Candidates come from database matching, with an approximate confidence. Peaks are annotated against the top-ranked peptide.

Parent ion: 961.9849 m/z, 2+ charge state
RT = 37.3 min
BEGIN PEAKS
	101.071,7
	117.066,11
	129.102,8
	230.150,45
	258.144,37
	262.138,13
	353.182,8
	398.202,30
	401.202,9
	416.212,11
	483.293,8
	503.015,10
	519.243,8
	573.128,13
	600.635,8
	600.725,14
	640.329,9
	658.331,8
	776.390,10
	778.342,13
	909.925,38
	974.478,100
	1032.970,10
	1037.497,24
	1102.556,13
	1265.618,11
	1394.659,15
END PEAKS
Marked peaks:
117.066 → a1+
129.102 → y1-H2O+
230.150 → a2+
258.144 → b2+
262.138 → y2+
398.202 → b4-H2O+
416.212 → b4+
519.243 → y5+
640.329 → b6-H2O+
658.331 → b6+
778.342 → y8+
974.478 → y10+
1102.556 → y11+
1265.618 → y12+
1394.659 → y13+
Leading candidate: (+57.02)-SLTGIEYKPVSATGAEDK, 65% / anything else, 35%
Precursor neutral mass: 1921.955 Da

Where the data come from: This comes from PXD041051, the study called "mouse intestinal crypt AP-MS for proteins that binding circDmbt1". The sample under study is from Mus musculus. This study looks for mouse intestinal crypt proteins that bind the circular RNA circDmbt1. Crypt protein extracts were pulled down with a biotin-labelled circDmbt1 probe or a control probe and analysed by mass spectrometry. Sample conditions: material: intestinal crypt protein extract; treatment: circDmbt1 RNA probe pull-down; extract: biotin RNA probe pull-down eluate. Protein digestion was performed with trypsin. Instrument and fragmentation method: Q Exactive, HCD.